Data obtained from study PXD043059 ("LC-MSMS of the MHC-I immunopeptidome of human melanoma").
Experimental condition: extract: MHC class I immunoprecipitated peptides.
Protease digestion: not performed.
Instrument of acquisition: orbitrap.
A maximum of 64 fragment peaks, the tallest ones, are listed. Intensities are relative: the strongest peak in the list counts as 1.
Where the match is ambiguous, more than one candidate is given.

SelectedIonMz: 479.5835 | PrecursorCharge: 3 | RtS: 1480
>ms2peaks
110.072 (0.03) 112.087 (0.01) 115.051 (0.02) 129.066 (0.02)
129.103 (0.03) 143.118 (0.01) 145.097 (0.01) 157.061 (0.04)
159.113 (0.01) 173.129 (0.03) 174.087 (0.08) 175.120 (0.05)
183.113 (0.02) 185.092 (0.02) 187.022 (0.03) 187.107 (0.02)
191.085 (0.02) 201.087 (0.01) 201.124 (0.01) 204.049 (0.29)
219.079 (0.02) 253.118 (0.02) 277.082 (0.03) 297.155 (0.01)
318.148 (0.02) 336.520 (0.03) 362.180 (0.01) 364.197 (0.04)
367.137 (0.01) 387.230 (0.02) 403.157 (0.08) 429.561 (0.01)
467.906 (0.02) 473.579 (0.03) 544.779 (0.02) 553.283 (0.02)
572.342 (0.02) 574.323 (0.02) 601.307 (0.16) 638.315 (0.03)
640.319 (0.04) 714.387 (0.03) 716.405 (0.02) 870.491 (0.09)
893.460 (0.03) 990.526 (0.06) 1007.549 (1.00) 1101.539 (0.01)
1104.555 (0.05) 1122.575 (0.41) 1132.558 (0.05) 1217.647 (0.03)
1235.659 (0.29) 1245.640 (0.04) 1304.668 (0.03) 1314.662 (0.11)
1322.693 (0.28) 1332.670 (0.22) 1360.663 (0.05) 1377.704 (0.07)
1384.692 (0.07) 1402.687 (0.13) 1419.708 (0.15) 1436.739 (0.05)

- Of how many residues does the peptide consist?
  Number of residues: 12.

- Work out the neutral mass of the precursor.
  In daltons, 1435.729, from (m/z − 1.00728) × 3.

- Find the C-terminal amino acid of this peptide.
  Arginine (R)

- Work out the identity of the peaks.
  110.07 = H immonium; 112.09 = R-NH3 immonium; 173.13 = int SI-CO; 174.09 = a2; 175.12 = y1; 183.11 = int SI-H2O; 201.12 = int SI; 297.16 = b3-H2O; 362.18 = b6++; 473.58 = p-H2O+++; 553.28 = y9-NH3++; 601.31 = y5; 714.39 = y6; 870.49 = y7; 990.53 = y8-NH3; 1007.55 = y8; 1104.56 = y9-H2O; 1122.58 = y9; 1217.65 = y10-H2O; 1235.66 = y10; 1322.69 = y11; 1436.74 = p

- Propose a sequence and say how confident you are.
  NSIDHRIPNSQR (prob. 0.99)

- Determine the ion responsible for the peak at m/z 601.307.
  The annotation at m/z 601.307 is y5, which stands for the last 5 residues (PNSQR), charge 1+.

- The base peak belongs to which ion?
  At m/z 1007.549 the ion is y8, which denotes the last 8 residues (HRIPNSQR), charge 1+.

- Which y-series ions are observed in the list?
  y1, y5, y6, y7, y8, y9, y10 and y11.

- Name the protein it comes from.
  G-protein-signaling modulator 2 (GPSM2, P81274), residues 469 to 480.